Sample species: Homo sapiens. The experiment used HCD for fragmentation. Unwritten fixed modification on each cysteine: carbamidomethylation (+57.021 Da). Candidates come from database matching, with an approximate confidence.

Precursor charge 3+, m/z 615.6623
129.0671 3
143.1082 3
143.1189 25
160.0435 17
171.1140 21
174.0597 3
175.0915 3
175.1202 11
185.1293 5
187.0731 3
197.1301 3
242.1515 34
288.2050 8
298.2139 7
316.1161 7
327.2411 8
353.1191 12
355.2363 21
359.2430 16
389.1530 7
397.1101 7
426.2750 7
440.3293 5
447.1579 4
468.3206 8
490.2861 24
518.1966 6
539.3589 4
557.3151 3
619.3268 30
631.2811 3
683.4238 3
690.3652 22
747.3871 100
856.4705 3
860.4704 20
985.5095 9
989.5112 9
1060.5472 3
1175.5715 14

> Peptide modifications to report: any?
Nope.

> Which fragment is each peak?
175.1202 is y1 +R | 288.2050 is y2 +L | 359.2430 is y3 +A | 490.2861 is y4 +M | 619.3268 is y5 +E | 690.3652 is y6 +A | 747.3871 is y7 +G | 860.4704 is y8 +I | 989.5112 is y9 +E | 1175.5715 is y11 +GE | 171.1140 is b2 +GI | 242.1515 is b3 +A | 355.2363 is b4 +L | 468.3206 is b5 +I | 539.3589 is b6 +A | 856.4705 is b9 +MGE | 985.5095 is b10 +E | 143.1189 is a2 | 327.2411 is a4 | 440.3293 is a5 | 129.0671 is int(GA) | 185.1293 is int(IA) | 187.0731 is int(GE) | 298.2139 is int(IAL) | 316.1161 is int(GEE) | 389.1530 is int(AMGE) | 447.1579 is int(MGEE)

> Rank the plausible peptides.
GIALIAMGEEIGAEMALR
Match probability: 0.99
Next best: -

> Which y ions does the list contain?
y1, y2, y3, y4, y5, y6, y7, y8, y9 and y11.

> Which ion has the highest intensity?
m/z: 747.3871 | Ion: y7 | Description: the last 7 residues (GAEMALR), charge 1+